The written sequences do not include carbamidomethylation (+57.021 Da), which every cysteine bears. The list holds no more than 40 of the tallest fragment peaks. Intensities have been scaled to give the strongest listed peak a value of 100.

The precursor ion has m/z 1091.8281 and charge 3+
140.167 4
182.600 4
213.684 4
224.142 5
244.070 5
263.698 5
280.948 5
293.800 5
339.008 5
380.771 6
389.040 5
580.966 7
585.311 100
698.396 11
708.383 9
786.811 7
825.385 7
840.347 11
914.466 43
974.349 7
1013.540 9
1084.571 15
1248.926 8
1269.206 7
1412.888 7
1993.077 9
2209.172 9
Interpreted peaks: y5+ (585.311), y6+ +L (698.396), y8+ +SE (914.466), y9+ +V (1013.540), y10+ +A (1084.571)
Ranking:
  AFMEAAEITDEDNSTAAMYQAVSELPQANR (60%)
  another sequence or form (40%)

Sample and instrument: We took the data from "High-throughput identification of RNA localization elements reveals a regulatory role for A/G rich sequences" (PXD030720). The sample is from Mus musculus. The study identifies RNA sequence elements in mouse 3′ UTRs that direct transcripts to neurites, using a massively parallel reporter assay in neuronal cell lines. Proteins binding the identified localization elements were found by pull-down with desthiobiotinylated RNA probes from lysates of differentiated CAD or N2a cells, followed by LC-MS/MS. Desthiobiotinylated in vitro transcribed RNA probes on streptavidin beads incubated with differentiated CAD or N2a cell lysate; eluates TCA-precipitated, microwave-assisted trypsin digestion; nanoAcquity UPLC with Q Exactive, HCD; MaxQuant label-free. Experimental condition: material: RNA pull-down eluate from differentiated neuronal cell lysate; extract: desthiobiotinylated RNA affinity purification. The peptides come from proteins digested with trypsin. Note that the instrument was Q Exactive HF. Multiply charged fragments may be listed at their singly charged m/z, since the data were charge-deconvoluted.